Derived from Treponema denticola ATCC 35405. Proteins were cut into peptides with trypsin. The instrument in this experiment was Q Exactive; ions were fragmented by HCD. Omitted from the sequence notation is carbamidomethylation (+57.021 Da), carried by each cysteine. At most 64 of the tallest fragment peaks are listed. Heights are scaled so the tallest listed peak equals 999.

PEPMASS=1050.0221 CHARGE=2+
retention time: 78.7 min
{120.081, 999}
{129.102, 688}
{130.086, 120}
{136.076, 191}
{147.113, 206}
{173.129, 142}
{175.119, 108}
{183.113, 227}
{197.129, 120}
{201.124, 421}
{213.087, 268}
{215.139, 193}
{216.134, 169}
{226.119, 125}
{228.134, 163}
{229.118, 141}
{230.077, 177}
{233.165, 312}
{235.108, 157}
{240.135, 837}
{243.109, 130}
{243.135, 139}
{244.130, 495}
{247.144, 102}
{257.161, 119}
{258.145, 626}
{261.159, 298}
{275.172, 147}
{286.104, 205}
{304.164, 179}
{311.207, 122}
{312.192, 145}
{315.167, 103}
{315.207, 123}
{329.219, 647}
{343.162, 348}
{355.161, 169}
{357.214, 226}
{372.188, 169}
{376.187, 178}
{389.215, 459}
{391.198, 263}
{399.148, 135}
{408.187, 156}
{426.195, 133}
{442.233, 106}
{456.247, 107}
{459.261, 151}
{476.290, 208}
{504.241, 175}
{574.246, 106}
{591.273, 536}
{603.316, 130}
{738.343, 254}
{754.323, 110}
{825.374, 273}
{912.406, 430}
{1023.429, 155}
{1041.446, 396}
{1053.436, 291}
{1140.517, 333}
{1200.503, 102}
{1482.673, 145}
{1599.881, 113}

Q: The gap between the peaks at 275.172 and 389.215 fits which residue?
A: Gap 114.043: asparagine (N), residue mass 114.043.

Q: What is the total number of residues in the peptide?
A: Peptide length = 19 residues.

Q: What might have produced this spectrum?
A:
- LSGVFLDNLVESSFSDNQK: 0.99

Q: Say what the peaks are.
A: imm(F) (120.081), y1-H2O (129.102), y1-NH3 (130.086), y1 (147.113), a2 (173.129), b2-H2O (183.113), b2 (201.124), int. SGV-H2O (226.119), int. NL (228.134), int. LD (229.118), int. DN (230.077), int. FL-CO (233.165), int. SF (235.108), b3-H2O (240.135), int. NQ (243.109), int. SGV (244.130), int. VF (247.144), y2-H2O (257.161), b3 (258.145), int. FL (261.159), y2 (275.172), int. GVF (304.164), a4 (329.219), int. LDN (343.162), b4 (357.214), y3-NH3 (372.188), int. FLD (376.187), y3 (389.215), int. SGVF (391.198), int. DNLV (442.233), int. LDNL (456.247), y4 (504.241), y5-NH3 (574.246), y5 (591.273), y6 (738.343), y7 (825.374), y8 (912.406), y9 (1041.446), y10 (1140.517), y13 (1482.673)

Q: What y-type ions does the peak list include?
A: y1, y2, y3, y4, y5, y6, y7, y8, y9, y10 and y13.